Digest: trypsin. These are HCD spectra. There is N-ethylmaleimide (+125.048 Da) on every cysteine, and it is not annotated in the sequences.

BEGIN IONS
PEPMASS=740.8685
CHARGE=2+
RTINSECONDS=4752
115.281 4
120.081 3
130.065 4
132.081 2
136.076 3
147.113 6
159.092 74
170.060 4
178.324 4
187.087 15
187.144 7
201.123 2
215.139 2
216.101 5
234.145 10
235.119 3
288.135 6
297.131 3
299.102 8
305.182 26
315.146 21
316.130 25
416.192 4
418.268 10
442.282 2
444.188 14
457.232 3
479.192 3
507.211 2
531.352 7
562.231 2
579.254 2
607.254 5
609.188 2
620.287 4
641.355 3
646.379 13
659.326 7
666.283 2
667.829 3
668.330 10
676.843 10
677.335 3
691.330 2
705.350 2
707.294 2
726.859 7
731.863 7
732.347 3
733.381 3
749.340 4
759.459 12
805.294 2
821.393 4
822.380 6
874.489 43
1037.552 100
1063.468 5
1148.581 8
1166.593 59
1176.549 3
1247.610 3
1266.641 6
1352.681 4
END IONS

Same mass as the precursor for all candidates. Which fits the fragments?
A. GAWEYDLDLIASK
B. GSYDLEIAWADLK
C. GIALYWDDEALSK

A, sequence GAWEYDLDLIASK. b and y ions matched in the spectrum: 18 for A, 1 for B and 6 for C.

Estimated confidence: confident, 99%
Peaks accounted for: 136.076: imm Y, 147.113: y1, 159.092: imm W, 234.145: y2, 288.135: WE-CO internal, 297.131: b3-H2O, 305.182: y3, 315.146: b3, 316.130: WE internal, 416.192: a4, 418.268: y4, 444.188: b4, 457.232: DLDL internal, 479.192: WEY internal, 507.211: YDLD internal, 531.352: y5, 579.254: a5, 607.254: b5, 646.379: y6, 667.829: y11-H2O^2+, 668.330: y11-NH3^2+, 676.843: y11^2+, 731.863: prec-H2O^2+, 732.347: prec-NH3^2+, 759.459: y7, 874.489: y8, 1037.552: y9, 1063.468: b9, 1148.581: y10-H2O, 1166.593: y10, 1176.549: b10, 1247.610: b11, 1352.681: y11